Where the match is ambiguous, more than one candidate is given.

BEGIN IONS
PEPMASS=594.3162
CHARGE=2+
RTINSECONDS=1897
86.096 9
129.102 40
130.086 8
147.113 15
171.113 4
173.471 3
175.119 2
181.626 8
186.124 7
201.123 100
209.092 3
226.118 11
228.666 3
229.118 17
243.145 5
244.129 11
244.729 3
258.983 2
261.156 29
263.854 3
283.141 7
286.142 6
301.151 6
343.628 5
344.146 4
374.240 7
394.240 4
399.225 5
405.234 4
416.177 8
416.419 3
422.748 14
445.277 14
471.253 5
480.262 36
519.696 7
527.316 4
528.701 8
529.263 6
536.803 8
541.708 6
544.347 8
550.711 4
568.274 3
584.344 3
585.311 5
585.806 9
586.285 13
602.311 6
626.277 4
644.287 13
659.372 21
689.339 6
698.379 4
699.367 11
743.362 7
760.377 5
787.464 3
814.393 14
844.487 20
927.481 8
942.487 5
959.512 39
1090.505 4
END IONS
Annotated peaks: 86.096 imm(L/I); 129.102 y1-18; 130.086 y1-17; 147.113 y1; 171.113 internal VA; 186.124 internal GK; 201.123 a2; 229.118 b2; 243.145 y2-18; 244.129 y2-17; 261.156 y2; 286.142 internal IDG; 301.151 internal DGK; 344.146 b3; 374.240 y3; 394.240 y7^2+; 399.225 internal DVAL; 416.177 internal DGKD; 422.748 y8^2+; 445.277 y4; 471.253 y9-18^2+; 480.262 y9^2+; 527.316 y5-17; 529.263 b5; 536.803 y10^2+; 544.347 y5; 585.311 precursor-18^2+; 585.806 precursor-17^2+; 626.277 b6-18; 644.287 b6; 659.372 y6; 743.362 b7; 787.464 y7; 814.393 b8; 844.487 y8; 927.481 b9; 942.487 y9-17; 959.512 y9
Candidate sequences:
- DIDGKDVALNK | near certain, 99%
Mods: none
Formula: C50H86N14O19
Precursor error: -1.3 ppm
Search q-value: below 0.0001
Neutral mass: 1186.618 Da
Order taken from the database: none

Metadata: The sample is from Arabidopsis thaliana. Experimental condition: genotype: DCS1 overexpression (YFP tag); treatment: immunoprecipitation bait DCS1 (YFP tag). The sample was digested using trypsin. Mass spectrometer Orbitrap Fusion, fragmentation HCD.